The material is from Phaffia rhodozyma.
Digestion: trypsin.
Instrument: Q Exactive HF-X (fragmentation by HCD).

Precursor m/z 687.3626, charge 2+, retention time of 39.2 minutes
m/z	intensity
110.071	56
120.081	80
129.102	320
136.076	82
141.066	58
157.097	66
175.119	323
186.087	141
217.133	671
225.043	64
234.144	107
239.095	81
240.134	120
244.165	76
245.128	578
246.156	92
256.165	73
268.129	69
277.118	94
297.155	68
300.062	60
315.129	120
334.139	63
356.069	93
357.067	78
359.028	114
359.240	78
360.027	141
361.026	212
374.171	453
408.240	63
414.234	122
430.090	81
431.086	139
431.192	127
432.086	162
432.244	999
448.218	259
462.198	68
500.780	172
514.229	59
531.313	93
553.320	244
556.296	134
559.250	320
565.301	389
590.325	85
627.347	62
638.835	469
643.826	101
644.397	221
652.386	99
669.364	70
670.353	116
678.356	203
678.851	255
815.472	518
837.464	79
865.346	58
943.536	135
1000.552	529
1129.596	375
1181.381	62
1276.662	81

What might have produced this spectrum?
PFEGQKPGTSGLR (prob. 99%)

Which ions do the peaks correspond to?
120.081 immonium F
175.119 y1
186.087 internal GQ
217.133 a2
245.128 b2
277.118 internal FE
315.129 internal EGQ
334.139 internal FEG
374.171 b3
408.240 y8^2
431.192 b4
462.198 internal FEGQ
500.780 y10^2
556.296 y11-18^2
559.250 b5
565.301 y11^2
590.325 y6
638.835 y12^2
669.364 y7-18
670.353 y7-17
678.356 p-18^2
678.851 p-17^2
815.472 y8
943.536 y9
1000.552 y10
1129.596 y11
1276.662 y12

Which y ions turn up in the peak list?
y1, y6, y8, y9, y10, y11 and y12.

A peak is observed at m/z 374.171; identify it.
It is b3 at m/z 374.171: the first 3 residues (PFE), charge 1+.

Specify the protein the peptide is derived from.
phosphoglucomutase (alpha-D-glucose-1,6-bisphosphate-dependent) (A0A0F7SJW7), residues 14 to 26.

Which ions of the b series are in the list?
b2, b3, b4 and b5.